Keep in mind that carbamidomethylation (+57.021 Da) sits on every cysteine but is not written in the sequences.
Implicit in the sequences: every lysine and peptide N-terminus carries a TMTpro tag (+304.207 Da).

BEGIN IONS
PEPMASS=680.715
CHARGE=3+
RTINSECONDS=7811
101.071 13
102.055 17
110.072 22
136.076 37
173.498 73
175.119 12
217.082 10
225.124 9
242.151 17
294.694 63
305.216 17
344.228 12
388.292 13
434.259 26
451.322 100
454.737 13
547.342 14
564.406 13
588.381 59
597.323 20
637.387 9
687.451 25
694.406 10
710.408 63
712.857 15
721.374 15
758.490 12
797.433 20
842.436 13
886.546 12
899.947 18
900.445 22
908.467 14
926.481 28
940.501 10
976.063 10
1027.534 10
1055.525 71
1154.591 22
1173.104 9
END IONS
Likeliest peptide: EYLSEEVQAVHK - 99%
Modified residues: only the fixed ones
Chemical formula: C79[13C]14H148N18[15N]4O28
Explained intensity: 70%
Cleavages seen: 11 of 11
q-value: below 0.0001
Protein: Ubiquitin carboxyl-terminal hydrolase 39 (Usp39, Q3TIX9)
Residues: 481-492
Precursor neutral mass: 2039.123 Da
Stretches of unproven order: none
Assignments: 101.07 -> Imm-Q, 102.06 -> Imm-E, 110.07 -> Imm-H, 136.08 -> Imm-Y, 217.08 -> int(SE), 294.69 -> y2 2+, 305.22 -> intact tag, 344.23 -> y3 2+, 434.26 -> b1, 451.32 -> y1, 588.38 -> y2, 597.32 -> b2, 687.45 -> y3, 710.41 -> b3, 758.49 -> y4, 797.43 -> b4, 886.55 -> y5, 908.47 -> b5-H2O, 926.48 -> b5, 1027.53 -> a6, 1055.53 -> b6, 1154.59 -> b7

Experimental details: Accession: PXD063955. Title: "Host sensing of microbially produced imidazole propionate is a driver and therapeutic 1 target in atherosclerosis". The material is from Mus musculus. Cleavage enzyme: trypsin. Recorded with HCD fragmentation (instrument: Orbitrap Fusion).